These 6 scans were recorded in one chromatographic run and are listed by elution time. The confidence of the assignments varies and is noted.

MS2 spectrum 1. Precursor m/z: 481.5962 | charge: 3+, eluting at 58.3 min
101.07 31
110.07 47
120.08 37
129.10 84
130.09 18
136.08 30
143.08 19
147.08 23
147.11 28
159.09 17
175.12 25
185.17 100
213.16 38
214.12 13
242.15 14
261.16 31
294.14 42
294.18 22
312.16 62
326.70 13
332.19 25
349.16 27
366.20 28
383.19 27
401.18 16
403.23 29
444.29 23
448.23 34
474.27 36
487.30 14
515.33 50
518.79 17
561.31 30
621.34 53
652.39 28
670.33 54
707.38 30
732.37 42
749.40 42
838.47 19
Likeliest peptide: KYNPTWHAIVGR with an M+1 precursor
Conf.: 0.99
Mods: none
Matched peaks: 110.07 is immonium H; 136.08 is immonium Y; 159.09 is immonium W; 175.12 is y1; 294.14 is b5-NH3^2; 326.70 is y6^2; 444.29 is y4; 515.33 is y5; 518.79 is y9^2; 652.39 is y6; 838.47 is y7

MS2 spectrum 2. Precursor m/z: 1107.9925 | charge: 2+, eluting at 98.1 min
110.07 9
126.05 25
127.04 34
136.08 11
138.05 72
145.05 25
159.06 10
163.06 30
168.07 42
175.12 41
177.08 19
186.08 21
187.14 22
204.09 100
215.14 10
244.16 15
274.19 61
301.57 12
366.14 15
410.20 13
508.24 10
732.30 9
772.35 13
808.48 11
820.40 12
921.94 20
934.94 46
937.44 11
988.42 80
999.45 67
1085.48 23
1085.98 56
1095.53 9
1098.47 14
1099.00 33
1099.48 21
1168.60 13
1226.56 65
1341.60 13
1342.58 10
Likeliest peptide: TDELREEDMGTGC[Carbamidomethyl]GLFEVR with an M+1 precursor
Conf.: 0.90
Mods: carbamidomethylation on C13
Matched peaks: 175.12 is y1; 274.19 is y2; 934.94 is y16^2; 937.44 is y8; 988.42 is b8; 999.45 is y17^2; 1095.53 is y10; 1098.47 is precursor-H2O^2; 1099.00 is precursor-NH3^2; 1226.56 is y11; 1341.60 is y12

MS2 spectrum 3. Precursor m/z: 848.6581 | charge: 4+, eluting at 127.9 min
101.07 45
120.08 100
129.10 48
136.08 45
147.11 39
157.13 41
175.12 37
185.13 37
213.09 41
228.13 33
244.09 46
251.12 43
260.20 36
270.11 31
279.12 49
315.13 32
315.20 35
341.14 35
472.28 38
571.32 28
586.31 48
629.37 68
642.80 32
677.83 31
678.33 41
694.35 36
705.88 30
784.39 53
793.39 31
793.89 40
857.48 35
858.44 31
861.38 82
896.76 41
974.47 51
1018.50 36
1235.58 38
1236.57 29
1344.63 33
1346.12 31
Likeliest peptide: LAQDAGFPDGAVNVIHGAHDAVNFIC[Carbamidomethyl]DNPDIK with an M+1 precursor
Conf.: 0.80
Alternatives: LAQDAGFPDGAVN[Deamidated]VIHGAHDAVNFIC[Carbamidomethyl]DNPDIK [0.05]
The extra dalton could be deamidation or an isotope peak.
Protein match: methylmalonate-semialdehyde dehydrogenase (CoA acylating) (DPMN_094828, A0A9D4L5R8)
Matched peaks (top candidate): 101.07 is immonium Q; 120.08 is immonium F; 129.10 is y1-H2O; 147.11 is y1; 157.13 is a2; 185.13 is b2; 213.09 is int PD; 228.13 is int GAV; 244.09 is int QD; 260.20 is y2; 270.11 is int PDG; 315.13 is int AQD; 341.14 is int PDGA; 472.28 is y4; 586.31 is y5; 694.35 is y12-H2O^2; 858.44 is b18-H2O^2; 861.38 is y7; 896.76 is y25^3; 974.47 is y8; 1018.50 is y18^2; 1235.58 is y10; 1344.63 is y25^2

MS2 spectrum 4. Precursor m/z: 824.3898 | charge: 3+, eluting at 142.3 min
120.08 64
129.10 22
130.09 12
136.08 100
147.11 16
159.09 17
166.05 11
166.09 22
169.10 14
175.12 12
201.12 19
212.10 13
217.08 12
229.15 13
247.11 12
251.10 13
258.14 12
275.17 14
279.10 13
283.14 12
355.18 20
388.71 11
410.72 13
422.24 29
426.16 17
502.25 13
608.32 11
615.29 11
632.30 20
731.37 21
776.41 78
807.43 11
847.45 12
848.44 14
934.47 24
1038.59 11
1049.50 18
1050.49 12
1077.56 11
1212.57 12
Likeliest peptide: VM[Oxidation]SQGLVFYDTYDSAPAWFQK with an M+2 precursor
Conf.: 0.99
Mods: oxidation on M2
Matched peaks: 120.08 is immonium F; 129.10 is y1-H2O; 130.09 is y1-NH3; 136.08 is immonium Y; 147.11 is y1; 159.09 is immonium W; 169.10 is int AP; 217.08 is int DT; 247.11 is b2; 251.10 is int YD-CO; 258.14 is y2-NH3; 275.17 is y2; 279.10 is int YD; 355.18 is int PAW; 388.71 is y6^2; 422.24 is y3; 426.16 is int FYD; 502.25 is int PAWF; 608.32 is y4; 632.30 is b6; 731.37 is b7; 776.41 is y6; 847.45 is y7; 934.47 is y8; 1049.50 is y9; 1212.57 is y10

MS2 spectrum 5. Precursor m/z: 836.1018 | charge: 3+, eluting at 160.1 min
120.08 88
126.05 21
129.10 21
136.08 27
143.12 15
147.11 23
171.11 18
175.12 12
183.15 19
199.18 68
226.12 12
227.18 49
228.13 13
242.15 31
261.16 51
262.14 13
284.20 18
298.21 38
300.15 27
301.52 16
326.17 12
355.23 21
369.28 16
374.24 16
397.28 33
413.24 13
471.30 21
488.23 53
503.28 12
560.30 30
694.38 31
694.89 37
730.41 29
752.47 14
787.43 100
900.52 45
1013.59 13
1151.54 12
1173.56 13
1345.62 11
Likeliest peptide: LIAVIGDEDTC[Carbamidomethyl]TGFLLGGIGEINK with an M+1 precursor
Conf.: 0.99
Mods: carbamidomethylation on C11
Protein match: V-type proton ATPase subunit F (DPMN_074274, A0A9D4BLF2)
Matched peaks: 120.08 is immonium F; 129.10 is y1-H2O; 143.12 is int AV-CO; 147.11 is y1; 171.11 is int AV; 199.18 is a2; 227.18 is b2; 228.13 is int IN; 261.16 is y2; 284.20 is int IAV; 298.21 is b3; 300.15 is int IGE; 369.28 is a4; 374.24 is y3; 397.28 is b4; 413.24 is int IGEI; 503.28 is y4; 560.30 is y5; 730.41 is y7; 787.43 is y8; 900.52 is y9; 1013.59 is y10; 1345.62 is b13

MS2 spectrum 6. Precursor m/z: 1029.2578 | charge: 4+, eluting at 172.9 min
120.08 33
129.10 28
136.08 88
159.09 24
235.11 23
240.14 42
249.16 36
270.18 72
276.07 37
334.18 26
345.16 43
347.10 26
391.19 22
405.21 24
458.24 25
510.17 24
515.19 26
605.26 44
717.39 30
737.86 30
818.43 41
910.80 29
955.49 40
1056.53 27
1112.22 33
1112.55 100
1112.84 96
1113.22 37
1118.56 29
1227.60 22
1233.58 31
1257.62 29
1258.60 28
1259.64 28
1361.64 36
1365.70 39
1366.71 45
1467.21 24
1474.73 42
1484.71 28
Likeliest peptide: VGIYAC[Carbamidomethyl]DPAAYSDPDWKELFNLIIQDYHTGNAAGTVK with an M+1 precursor
Conf.: 0.90
Mods: carbamidomethylation on C6
Protein match: Arginine kinase (DPMN_045310, A0A9D4I1A3)
Matched peaks: 120.08 is immonium F; 129.10 is a2; 136.08 is immonium Y; 159.09 is immonium W; 235.11 is int YA; 240.14 is int PAA; 270.18 is b3; 276.07 is int C[Carbamidomethyl]D; 334.18 is int GIY; 347.10 is int AC[Carbamidomethyl]D; 510.17 is int YAC[Carbamidomethyl]D; 605.26 is int PAAYSD; 717.39 is y8; 737.86 is y14^2; 818.43 is y9; 910.80 is y24^3; 955.49 is y10; 1112.22 is y30^3; 1112.55 is y30^3 M+1; 1118.56 is y11; 1227.60 is y33^3; 1233.58 is y12; 1259.64 is y22^2; 1361.64 is y13; 1365.70 is y24^2; 1474.73 is y14

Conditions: The sample originates from Dreissena rostriformis bugensis. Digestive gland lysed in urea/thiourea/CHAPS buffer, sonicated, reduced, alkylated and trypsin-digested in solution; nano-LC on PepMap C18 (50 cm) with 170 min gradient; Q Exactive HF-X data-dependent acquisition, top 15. Experimental condition: material: digestive gland. Digestion of the proteins employed trypsin. Measured on Q Exactive HF-X.